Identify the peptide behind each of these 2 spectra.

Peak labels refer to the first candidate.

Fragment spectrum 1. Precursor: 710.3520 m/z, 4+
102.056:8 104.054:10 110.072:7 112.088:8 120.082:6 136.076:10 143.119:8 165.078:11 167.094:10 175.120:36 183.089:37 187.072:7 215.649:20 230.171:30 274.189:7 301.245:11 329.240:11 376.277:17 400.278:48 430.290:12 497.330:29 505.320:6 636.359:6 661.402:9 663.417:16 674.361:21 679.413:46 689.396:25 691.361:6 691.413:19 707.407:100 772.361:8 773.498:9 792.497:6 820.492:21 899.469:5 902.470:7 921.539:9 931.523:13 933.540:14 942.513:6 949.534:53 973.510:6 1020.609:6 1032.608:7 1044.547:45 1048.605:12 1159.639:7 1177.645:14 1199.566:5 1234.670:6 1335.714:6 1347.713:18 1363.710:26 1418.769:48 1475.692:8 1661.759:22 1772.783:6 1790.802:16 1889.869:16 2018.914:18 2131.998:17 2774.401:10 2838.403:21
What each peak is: y(1) (175.120), y(3) (430.290), y(3) 2+ (215.649), y(5) (674.361), y(7) (902.470), y(8) (973.510), y(9) (1044.547), y(13) (1475.692), y(15) (1661.759), y(16) (1790.802), y(17) (1889.869), y(18) (2018.914), y(19) (2131.998), b(1) (329.240), b(2) (400.278), b(4) (707.407), b(5) (820.492), b(6) (949.534), b(7) (1048.605), b(8) (1177.645), b(9) (1234.670), b(10) (1363.710), y(6)-NH3 (772.361), y(11)-NH3 (1199.566), y(16)-H2O (1772.783), b(4)-H2O (689.396), b(6)-H2O (931.523), b(8)-H2O (1159.639), a(1) (301.245), a(4) (679.413), a(5) (792.497), a(6) (921.539), a(7) (1020.609), a(10) (1335.714), parent (2838.403), internal EG (187.072), Imm-E (102.056), Imm-M (104.054), Imm-H (110.072), Imm-R-NH3 (112.088), cleaved tag (230.171)
Top hit: [+229.1629]-VAP[+15.9949]H[+57.0215]LEVEGEMQGDAALDEDVRR
Reliability: strong

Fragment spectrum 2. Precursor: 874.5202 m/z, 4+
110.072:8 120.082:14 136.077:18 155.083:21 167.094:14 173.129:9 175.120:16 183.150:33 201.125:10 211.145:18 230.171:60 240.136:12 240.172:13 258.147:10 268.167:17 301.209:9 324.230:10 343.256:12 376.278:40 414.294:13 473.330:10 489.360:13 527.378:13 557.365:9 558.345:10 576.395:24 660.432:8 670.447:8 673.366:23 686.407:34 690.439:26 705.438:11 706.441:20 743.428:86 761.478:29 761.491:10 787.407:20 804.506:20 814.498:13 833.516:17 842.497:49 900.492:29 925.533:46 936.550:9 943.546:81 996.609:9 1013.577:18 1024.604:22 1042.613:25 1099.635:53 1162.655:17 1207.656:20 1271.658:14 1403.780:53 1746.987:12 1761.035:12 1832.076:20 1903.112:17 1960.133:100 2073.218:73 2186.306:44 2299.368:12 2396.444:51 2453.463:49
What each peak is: y(1) (175.120), y(6) (673.366), y(7) (787.407), y(8) (900.492), y(9) (1013.577), y(10) (1207.656), y(12) (1403.780), y(13) (1761.035), y(14) (1832.076), y(15) (1903.112), y(16) (1960.133), y(17) (2073.218), y(18) (2186.306), y(19) (2299.368), y(20) (2396.444), y(21) (2453.463), b(1) (343.256), b(4) (558.345), b(5) (686.407), b(6) (743.428), b(7) (842.497), b(8) (943.546), b(9) (1042.613), b(10) (1099.635), b(8)-H2O (925.533), b(9)-H2O (1024.604), a(3) (473.330), a(7) (814.498), internal GP (155.083), internal VT-CO (173.129), internal PI-CO (183.150), internal VT (201.125), internal PI (211.145), internal GVT-H2O (240.136), internal GVT (258.147), internal GPI (268.167), internal PIL (324.230), internal GAAK[+229.1629] (557.365), Imm-H (110.072), cleaved tag (230.171)
Top hit: [+229.1629]-ITGGQGVTVGPILLGAAK[+229.1629]PVH[+57.0215]ILNPQATTR
Reliability: strong

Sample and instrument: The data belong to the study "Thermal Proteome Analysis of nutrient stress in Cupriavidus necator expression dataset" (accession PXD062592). Taxonomy: Cupriavidus necator H16. The proteins had been digested by trypsin. Measured on Q Exactive. Processing: isotope clusters collapsed and converted to charge 1; other peaks left as measured.